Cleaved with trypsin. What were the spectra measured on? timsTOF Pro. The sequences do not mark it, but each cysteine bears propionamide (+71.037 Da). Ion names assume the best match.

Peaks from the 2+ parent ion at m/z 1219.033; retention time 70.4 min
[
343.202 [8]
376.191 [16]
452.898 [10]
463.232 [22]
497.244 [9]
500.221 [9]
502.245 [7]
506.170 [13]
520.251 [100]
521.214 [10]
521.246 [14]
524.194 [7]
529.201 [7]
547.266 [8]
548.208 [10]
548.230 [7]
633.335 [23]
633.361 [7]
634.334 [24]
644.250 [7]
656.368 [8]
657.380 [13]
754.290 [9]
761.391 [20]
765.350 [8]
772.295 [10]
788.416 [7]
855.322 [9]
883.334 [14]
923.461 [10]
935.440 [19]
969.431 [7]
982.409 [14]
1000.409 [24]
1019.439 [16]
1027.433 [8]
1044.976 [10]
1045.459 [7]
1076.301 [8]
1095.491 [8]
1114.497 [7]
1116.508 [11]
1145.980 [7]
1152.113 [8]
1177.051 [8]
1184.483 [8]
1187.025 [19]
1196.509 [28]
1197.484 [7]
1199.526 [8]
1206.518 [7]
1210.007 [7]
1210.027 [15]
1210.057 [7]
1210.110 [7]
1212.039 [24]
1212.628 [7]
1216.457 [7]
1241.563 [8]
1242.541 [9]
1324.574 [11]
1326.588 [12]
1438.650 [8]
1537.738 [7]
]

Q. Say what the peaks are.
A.
376.191,y(3) +SNR
463.232,y(4) +S
520.251,y(5) +G
633.335,y(6) +I
761.391,y(7) +Q
935.440,y(8) +C
1196.509,y(10) +NM[Oxidation]
1324.574,y(11) +Q
772.295,b(6)
1000.409,b(8) +EV
1241.563,b(10) +LQ
502.245,y(5)-H2O
1145.980,y(19)-NH3++
506.170,b(4)-H2O
754.290,b(6)-H2O
883.334,b(7)-H2O
982.409,b(8)-H2O
1095.491,b(9)-H2O
1210.027,p-H2O++

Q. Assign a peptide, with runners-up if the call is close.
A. EGYCFTEVLQNM[Oxidation]CQIGSSNR - firm, 99%